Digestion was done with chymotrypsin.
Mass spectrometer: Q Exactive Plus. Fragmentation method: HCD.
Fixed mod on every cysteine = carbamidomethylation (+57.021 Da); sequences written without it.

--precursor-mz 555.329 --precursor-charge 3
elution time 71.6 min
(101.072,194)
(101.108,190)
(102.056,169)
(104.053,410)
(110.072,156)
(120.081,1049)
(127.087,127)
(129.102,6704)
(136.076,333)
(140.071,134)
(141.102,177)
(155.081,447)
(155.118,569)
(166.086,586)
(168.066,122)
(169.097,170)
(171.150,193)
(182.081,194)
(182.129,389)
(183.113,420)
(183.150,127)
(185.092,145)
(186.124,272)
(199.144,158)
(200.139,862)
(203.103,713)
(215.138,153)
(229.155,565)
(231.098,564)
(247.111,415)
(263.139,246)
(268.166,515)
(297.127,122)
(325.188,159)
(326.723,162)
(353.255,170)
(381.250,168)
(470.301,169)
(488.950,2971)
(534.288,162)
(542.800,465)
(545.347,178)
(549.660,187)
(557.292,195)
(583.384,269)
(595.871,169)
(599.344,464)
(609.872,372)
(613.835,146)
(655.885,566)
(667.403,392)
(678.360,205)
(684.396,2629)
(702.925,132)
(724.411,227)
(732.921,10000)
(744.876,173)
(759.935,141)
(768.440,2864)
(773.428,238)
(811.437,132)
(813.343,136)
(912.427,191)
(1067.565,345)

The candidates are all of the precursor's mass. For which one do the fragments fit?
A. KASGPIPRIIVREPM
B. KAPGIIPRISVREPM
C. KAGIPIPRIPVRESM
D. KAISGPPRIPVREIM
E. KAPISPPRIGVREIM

Which one? B, KAPGIIPRISVREPM.

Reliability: 99%
Ion assignments:
101.108 → a1
102.056 → immonium E
104.053 → immonium M
127.087 → internal PG-28
155.081 → internal PG
169.097 → b4-17^2+
182.129 → b2-18
183.113 → b2-17
200.139 → b2
247.111 → y2
268.166 → internal PGI
381.250 → internal PGII
488.950 → y13^3+
534.288 → y9-17^2+
542.800 → y9^2+
599.344 → y10^2+
655.885 → y11^2+
684.396 → y12^2+
724.411 → y13-17^2+
732.921 → y13^2+
768.440 → y14^2+
1067.565 → y9-17